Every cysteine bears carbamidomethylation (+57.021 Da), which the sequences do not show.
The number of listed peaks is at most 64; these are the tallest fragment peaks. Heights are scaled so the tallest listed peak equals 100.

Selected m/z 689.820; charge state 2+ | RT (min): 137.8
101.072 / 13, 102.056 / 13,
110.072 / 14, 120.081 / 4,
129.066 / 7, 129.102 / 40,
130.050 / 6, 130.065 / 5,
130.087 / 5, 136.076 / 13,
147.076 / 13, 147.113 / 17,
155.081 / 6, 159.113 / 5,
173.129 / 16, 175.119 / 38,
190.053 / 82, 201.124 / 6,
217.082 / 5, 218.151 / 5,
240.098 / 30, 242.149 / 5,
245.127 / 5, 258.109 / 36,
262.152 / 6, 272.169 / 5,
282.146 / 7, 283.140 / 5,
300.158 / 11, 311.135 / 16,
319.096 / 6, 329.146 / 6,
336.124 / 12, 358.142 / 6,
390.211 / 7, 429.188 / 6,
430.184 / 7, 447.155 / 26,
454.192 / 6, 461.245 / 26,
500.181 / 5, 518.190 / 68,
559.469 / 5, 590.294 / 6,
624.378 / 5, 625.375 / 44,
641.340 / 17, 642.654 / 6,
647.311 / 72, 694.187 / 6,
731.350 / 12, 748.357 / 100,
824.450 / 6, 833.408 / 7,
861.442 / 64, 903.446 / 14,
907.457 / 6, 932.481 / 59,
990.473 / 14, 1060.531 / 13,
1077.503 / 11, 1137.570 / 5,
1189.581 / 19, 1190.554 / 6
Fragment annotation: {"y(1)": 175.119, "y(2)": 262.152, "y(3)": 390.211, "y(4)": 461.245, "y(5)": 590.294, "y(6)": 647.311, "y(7)": 748.357, "y(8)": 861.442, "y(9)": 932.481, "y(10)": 1060.531, "y(11)": 1189.581, "b(1)": 190.053, "b(2)": 319.096, "b(3)": 447.155, "b(4)": 518.190, "y(2)-17": 245.127, "b(4)-64": 454.192, "b(4)-18": 500.181, "int. EQ-18": 240.098, "int. EQ": 258.109, "int. EQA-18": 311.135, "int. EQA": 329.146, "imm. Q": 101.072, "imm. E": 102.056}
Putative peptide: [Acetyl]-M[Oxidation]EQALTGEAQSR (almost certain, 99%)
Elemental formula: C54H91N17O23S; Calculated monoisotopic mass: 1377.6194 Da; Source protein: Testis-specific H1 histone (H1-7, Q75WM6); Position in protein: 1-12; Observed mass: 1377.625 Da

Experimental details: The biological source of the sample is Homo sapiens. Digestion: trypsin. The fragmentation method was HCD.